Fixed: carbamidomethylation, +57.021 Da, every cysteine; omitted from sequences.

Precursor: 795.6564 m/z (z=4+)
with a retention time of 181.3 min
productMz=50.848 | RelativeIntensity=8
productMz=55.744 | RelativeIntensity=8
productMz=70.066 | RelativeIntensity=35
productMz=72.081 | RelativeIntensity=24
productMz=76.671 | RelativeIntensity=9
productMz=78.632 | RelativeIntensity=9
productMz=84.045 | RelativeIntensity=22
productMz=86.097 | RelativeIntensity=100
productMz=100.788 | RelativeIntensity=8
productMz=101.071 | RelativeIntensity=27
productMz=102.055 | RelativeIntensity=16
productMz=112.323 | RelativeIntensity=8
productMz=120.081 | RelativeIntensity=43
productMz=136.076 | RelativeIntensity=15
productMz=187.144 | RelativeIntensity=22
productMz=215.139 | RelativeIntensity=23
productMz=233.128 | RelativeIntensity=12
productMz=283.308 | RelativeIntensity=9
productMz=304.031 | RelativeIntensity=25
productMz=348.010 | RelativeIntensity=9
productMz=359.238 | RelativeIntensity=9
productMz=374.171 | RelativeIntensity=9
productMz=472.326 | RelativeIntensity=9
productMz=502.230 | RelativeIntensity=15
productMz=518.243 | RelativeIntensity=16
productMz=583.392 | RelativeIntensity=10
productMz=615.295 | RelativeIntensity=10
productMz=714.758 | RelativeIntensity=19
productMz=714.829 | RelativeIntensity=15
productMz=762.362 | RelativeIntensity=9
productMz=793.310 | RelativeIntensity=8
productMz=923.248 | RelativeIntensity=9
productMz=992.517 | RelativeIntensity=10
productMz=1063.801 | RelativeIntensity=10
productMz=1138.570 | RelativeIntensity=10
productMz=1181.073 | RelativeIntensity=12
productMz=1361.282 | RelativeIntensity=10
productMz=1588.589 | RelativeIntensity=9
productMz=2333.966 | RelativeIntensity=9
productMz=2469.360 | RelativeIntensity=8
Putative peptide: LTSTDPFEQPYINLNFFSHDLDLIALR
ID confidence: tentative
Neutral mass: 3178.596 Da
Identified fragments: y3 at 359.24, y4 at 472.33, b2 at 215.14, b5 at 518.24, b6 at 615.30, b7 at 762.36, a2 at 187.14, int(PFE) at 374.17, int(PFEQ) at 502.23, imm. P at 70.07, imm. E-H2O at 84.05, imm. L/I at 86.10, imm. Q at 101.07, imm. E at 102.06, imm. F at 120.08, imm. Y at 136.08

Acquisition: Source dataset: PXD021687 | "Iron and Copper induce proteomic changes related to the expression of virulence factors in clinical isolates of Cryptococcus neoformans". The sample was prepared from Cryptococcus neoformans VNI. The digesting enzyme was trypsin. Analysis was carried out on Q Exactive HF.